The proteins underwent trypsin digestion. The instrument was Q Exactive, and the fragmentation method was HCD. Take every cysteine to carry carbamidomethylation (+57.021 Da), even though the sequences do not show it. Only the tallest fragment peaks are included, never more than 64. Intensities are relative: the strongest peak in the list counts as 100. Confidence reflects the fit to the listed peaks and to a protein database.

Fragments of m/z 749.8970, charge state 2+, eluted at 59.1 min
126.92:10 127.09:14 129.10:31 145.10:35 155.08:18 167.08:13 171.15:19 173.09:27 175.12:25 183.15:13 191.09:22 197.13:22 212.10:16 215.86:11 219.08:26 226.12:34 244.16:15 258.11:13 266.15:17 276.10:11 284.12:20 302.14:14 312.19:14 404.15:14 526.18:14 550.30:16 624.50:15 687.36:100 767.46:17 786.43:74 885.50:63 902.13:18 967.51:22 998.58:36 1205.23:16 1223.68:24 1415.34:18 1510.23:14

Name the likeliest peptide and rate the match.
M[Oxidation]AGPQLVVPVMNAR (99%)

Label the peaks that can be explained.
b_2-CH4SO	155.08
y_1	175.12
a_2	191.09
internal VP	197.13
b_3-CH4SO	212.10
b_2	219.08
internal PQ	226.12
b_3	276.10
b_6-CH4SO	550.30
y_6	687.36
y_7	786.43
y_8	885.50
y_9	998.58